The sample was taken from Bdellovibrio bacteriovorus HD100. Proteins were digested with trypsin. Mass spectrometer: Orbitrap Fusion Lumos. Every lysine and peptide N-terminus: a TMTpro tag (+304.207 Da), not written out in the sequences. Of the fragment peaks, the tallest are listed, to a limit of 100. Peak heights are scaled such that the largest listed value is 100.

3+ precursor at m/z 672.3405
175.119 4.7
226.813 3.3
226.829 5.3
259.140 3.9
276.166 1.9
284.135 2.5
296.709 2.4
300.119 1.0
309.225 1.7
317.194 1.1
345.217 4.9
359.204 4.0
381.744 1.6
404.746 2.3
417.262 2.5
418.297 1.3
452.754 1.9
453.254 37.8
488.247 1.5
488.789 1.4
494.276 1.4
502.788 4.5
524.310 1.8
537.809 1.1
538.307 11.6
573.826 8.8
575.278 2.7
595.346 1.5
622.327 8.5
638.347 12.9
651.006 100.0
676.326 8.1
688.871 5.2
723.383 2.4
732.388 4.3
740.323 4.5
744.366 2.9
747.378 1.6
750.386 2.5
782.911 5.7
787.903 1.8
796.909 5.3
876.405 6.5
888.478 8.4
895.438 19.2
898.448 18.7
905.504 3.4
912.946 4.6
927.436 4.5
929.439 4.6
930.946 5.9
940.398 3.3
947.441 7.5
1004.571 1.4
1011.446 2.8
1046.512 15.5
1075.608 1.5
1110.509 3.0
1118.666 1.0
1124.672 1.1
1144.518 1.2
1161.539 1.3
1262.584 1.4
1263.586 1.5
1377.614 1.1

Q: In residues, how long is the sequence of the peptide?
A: It contains 15 residues.

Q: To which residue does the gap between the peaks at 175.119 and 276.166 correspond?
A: The spacing of 101.047 matches threonine (T), whose residue mass is 101.048.

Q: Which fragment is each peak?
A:
- 175.119: y1 +R
- 276.166: y2 +T
- 740.323: y6
- 940.398: y8 +AE
- 1011.446: y9 +A
- 1110.509: y10 +V
- 418.297: b1 +I
- 345.217: b3++ +RD
- 905.504: b5 +TD
- 453.254: b5++
- 1004.571: b6 +V
- 502.788: b6++
- 1075.608: b7 +A
- 538.307: b7++
- 573.826: b8++ +A
- 638.347: b9++ +E
- 688.871: b10++ +T
- 732.388: b11++ +S
- 796.909: b12++ +E
- 259.140: y2-NH3
- 359.204: y3-CH4SO
- 488.247: y4-CH4SO
- 575.278: y5-CH4SO
- 676.326: y6-CH4SO
- 876.405: y8-CH4SO
- 947.441: y9-CH4SO
- 1046.512: y10-CH4SO
- 1161.539: y11-CH4SO
- 1262.584: y12-CH4SO
- 1377.614: y13-CH4SO
- 888.478: b5-NH3
- 494.276: b6-NH3++
- 723.383: b11-H2O++
- 787.903: b12-H2O++
- 651.006: p-CH4SO+++
- 1263.586: y12-CH4SO isotope

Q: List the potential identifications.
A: IRDTDVAAETSEM(ox)TR (prob. 99%)

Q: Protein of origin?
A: Flagellin (B9G79_16260, A0A1Z3NC17), residues 236 to 250 (shared; other genes: 4).